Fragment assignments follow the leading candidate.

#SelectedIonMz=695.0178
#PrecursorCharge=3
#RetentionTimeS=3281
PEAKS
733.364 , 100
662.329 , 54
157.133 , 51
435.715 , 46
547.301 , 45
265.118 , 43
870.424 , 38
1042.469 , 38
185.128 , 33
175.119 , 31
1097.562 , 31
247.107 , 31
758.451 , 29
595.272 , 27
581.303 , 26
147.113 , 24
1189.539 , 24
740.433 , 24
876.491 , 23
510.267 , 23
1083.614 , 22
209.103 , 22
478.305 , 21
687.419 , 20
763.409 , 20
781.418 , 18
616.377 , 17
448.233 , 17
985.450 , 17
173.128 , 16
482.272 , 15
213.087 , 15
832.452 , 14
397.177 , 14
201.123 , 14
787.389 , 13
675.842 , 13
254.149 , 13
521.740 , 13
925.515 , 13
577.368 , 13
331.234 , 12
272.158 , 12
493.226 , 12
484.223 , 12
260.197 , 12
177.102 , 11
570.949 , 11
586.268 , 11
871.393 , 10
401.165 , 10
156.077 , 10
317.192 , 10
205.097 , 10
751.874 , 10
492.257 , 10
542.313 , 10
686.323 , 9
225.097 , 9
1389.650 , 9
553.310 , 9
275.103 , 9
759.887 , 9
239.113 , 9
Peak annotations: y1 +R = 175.119, y3 +AA = 317.192, y4 +M = 448.233, y5 +V = 547.301, y6 +D = 662.329, y7 +A = 733.364, y8 +H = 870.424, y8^2 = 435.715, y9 +D = 985.450, y9^2 = 493.226, y10 +G = 1042.469, y10^2 = 521.740, y11 +F = 1189.539, y11^2 = 595.272, y13 +SI = 1389.650, y14^2 +L = 751.874, y15^2 +A = 787.389, b2 +AL = 185.128, b3 +S = 272.158, b5 +TH = 510.267, b6 +A = 581.303, b8 +LS = 781.418, b13^2 = 675.842, y9-H2O^2 = 484.223, y11-H2O^2 = 586.268, y13-H2O^2 = 686.323, b3-H2O = 254.149, b5-H2O = 492.257, b8-H2O = 763.409, b9-H2O = 876.491, a2 = 157.133, a5 = 482.272, a6 = 553.310, internal LS-CO = 173.128, internal FG-CO = 177.102, internal LS = 201.123, internal FG = 205.097, internal HA = 209.103, internal TH = 239.113
Proposed peptides:
- ALSTHALSIFGDHADVMAAR - 99%
Formula: C90H143N27O28S
Bonds covered: 16 of 19
Measured neutral mass: 2082.032 Da
Stretches of unproven order: A1-L2, T4-H5

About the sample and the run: Sample from Moorella thermoacetica ATCC 39073. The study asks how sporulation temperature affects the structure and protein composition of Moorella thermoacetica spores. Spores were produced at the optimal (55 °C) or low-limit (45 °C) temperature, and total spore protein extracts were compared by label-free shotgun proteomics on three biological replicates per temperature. Recorded for this sample: strain: ATCC 39073; material: spores; treatment: sporulation at 55 °C; medium: meat liver agar; extract: total spore protein extract. Proteolysis: trypsin. The measurements used Exactive Plus as the mass spectrometer and HCD for fragmentation.